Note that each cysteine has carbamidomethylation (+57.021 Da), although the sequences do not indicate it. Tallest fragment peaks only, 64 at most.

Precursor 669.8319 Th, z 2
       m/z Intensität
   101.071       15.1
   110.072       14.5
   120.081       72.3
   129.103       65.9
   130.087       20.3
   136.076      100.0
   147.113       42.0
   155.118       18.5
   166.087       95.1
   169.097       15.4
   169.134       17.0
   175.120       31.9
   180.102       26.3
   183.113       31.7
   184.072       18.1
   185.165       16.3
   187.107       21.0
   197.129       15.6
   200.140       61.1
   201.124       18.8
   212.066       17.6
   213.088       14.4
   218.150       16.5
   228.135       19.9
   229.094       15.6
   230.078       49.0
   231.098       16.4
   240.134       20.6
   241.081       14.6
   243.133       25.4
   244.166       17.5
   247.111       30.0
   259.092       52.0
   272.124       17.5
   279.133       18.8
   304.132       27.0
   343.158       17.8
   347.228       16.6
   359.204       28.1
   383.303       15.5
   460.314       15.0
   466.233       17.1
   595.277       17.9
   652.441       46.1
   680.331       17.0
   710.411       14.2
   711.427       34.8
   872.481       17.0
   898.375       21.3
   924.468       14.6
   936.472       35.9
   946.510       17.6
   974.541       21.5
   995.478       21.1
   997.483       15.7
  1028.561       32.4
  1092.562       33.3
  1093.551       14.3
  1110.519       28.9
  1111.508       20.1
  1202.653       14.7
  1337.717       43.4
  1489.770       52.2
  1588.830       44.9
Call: VM(+15.99)GVDLIEM(+15.99)ATK
How sure: probable
Formula: C56H99N13O20S2 | Precursor mass error: -5.8 ppm | Matched intensity: 21% | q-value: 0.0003 | Protein match: Pyrimidine-specific carbamoyl phosphate synthase-aspartate carbamoyl transferase (SMACR_00930, A0A8S8ZWV7) | Location: 1279-1290 | Measured neutral mass: 1337.649 Da
Ion assignments: 147.113 y1, 466.233 y4, 595.277 y5, 936.472 y8, 1092.562 y10, 247.111 b2, 304.132 b3, 129.103 y1-H2O, 130.087 y1-NH3, 1028.561 y10-CH4SO, 183.113 b2-CH4SO, 240.134 b3-CH4SO

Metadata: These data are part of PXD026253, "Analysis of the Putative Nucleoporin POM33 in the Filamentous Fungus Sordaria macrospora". Organism of origin: Sordaria macrospora. Recorded for this sample: material: mycelium; medium: biomalt maize medium (BMM), liquid; time: 3 days growth; extract: anti-TagRFP-T pulldown, in-gel tryptic digest. The protein sample was treated with trypsin for digestion. Run on Q Exactive HF. Processing: isotope clusters collapsed and converted to charge 1; other peaks left as measured.